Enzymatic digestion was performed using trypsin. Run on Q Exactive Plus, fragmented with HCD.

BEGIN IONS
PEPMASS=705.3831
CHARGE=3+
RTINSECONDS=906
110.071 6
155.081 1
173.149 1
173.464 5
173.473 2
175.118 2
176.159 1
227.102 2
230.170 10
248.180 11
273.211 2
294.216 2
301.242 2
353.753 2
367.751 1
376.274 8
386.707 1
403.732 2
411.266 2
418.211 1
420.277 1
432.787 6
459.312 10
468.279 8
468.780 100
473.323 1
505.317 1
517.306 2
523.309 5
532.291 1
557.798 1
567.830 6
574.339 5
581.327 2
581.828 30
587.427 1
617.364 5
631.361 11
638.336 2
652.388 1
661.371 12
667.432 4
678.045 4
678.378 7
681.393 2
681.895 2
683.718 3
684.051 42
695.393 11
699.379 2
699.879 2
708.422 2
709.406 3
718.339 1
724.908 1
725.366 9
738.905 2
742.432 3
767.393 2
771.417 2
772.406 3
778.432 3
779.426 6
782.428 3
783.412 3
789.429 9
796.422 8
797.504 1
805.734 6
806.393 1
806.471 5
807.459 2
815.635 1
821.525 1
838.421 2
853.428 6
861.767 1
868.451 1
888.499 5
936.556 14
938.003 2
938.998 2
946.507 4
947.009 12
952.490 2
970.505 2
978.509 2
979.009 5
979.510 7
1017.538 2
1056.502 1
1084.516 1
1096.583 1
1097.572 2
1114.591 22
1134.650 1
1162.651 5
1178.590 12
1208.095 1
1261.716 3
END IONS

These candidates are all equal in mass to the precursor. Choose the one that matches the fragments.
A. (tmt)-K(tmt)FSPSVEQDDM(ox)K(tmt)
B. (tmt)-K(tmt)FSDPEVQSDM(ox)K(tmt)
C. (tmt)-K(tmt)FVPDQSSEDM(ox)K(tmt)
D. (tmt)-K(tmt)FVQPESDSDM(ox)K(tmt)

B
How many b and y ions does each candidate match? 12 for A, 22 for B, 9 for C and 10 for D.

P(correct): 99%
Peak identities: PE internal = 227.10, intact tag = 230.17, b1++ = 294.22, b2++ = 367.75, y1+ = 376.27, b3++ = 411.27, y5-H2O++ = 418.21, y2-CH4SO+ = 459.31, b4++ = 468.78, b5++ = 517.31, y2+ = 523.31, y3-CH4SO+ = 574.34, b6++ = 581.83, b1+ = 587.43, b7++ = 631.36, y3+ = 638.34, y4-CH4SO+ = 661.37, parent-CH4SO+++ = 684.05, b8++ = 695.39, parent-H2O+++ = 699.38, y4+ = 725.37, b9++ = 738.91, y5-CH4SO+ = 789.43, b10++ = 796.42, b3+ = 821.53, y5+ = 853.43, y6-CH4SO+ = 888.50, b4+ = 936.56, y6+ = 952.49, y7-CH4SO+ = 1017.54, y8-CH4SO+ = 1114.59, a6+ = 1134.65, b6+ = 1162.65, y8+ = 1178.59, b7+ = 1261.72